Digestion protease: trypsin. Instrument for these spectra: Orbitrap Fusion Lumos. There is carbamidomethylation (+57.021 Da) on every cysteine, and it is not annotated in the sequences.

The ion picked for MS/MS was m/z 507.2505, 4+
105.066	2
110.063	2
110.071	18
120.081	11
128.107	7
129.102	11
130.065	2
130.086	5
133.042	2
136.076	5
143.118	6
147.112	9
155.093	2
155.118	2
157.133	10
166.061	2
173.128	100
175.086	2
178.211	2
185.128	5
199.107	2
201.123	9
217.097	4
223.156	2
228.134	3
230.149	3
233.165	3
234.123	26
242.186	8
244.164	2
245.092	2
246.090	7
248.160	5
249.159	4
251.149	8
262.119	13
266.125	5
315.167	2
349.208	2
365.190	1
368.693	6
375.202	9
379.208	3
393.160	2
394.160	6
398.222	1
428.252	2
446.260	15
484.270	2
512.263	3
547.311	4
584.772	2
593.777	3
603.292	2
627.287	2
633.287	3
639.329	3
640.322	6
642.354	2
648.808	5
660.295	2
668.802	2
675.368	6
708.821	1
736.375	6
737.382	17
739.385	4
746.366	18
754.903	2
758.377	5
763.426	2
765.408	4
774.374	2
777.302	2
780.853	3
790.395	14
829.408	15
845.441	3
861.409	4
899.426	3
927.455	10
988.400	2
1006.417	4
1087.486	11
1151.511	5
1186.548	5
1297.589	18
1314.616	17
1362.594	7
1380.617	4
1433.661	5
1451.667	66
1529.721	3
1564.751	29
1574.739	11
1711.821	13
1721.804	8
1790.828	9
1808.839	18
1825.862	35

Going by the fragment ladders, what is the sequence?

A neutral mass of 2024.973 Da follows from the precursor at m/z 507.2505 with charge 4+.

For the y series, read from the C-terminus and start from water plus a proton (19.018):
y1 147.112: +128.094 = K
y2 248.160: +101.048 = T
y3 349.208: +101.048 = T
y4 446.260: +97.052 = P
y5 547.311: +101.051 = T
y6 675.368: +128.057 = Q
y7 790.395: +115.027 = D
y8 927.455: +137.060 = H
y9 1087.486: +160.031 = C(+57.02)
y10 1186.548: +99.062 = V
y11 1314.616: +128.068 = Q
y12 1451.667: +137.051 = H
y13 1564.751: +113.084 = L/I
y14 1711.821: +147.070 = F
y15 1825.862: +114.041 = N
Beyond the last y ion, up to the whole peptide (MH+): 200.12 = a gap that may be L/I + S, or T + V (this step gives no order)

b ladder as read from the N-terminus, with a proton (1.007) as the base:
b2 201.123: +200.116 = a gap that may be L/I + S, or T + V (this step gives no order)
b3 315.167: +114.044 = N

From these steps alone: <gap 200.116>NFLHQVCHDQTPTTK. Each L may be isoleucine.

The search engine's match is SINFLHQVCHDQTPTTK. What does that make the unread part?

200.116 Da is SI, whose residues add up to 200.116.
Whole peptide: calculated 2024.974 Da, measured 2024.973.

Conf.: high
Explained peaks: Imm-H 110.071, Imm-F 120.081, y1-H2O 129.102, y1-NH3 130.086, Imm-C(cam) 133.042, y1 147.112, a2 173.128, internal TP 199.107, b2 201.123, internal LH-CO 223.156, internal IN 228.134, y2-H2O 230.149, internal NF-CO 234.123, y2 248.160, internal LH 251.149, internal NF 262.119, internal HQ 266.125, b3 315.167, y3 349.208, internal HQV 365.190, internal INF 375.202, internal LHQ 379.208, y4-H2O 428.252, y4 446.260, internal NFLH 512.263, y5 547.311, y10-H2O++ 584.772, y10++ 593.777, b16+++ 627.287, y11-H2O++ 648.808, y6 675.368, y13-NH3++ 774.374, y7 790.395, y8 927.455, y9 1087.486, y10 1186.548, y11-NH3 1297.589, y11 1314.616, y12-H2O 1433.661, y12 1451.667, y13 1564.751, y14 1711.821, y15-NH3 1808.839, y15 1825.862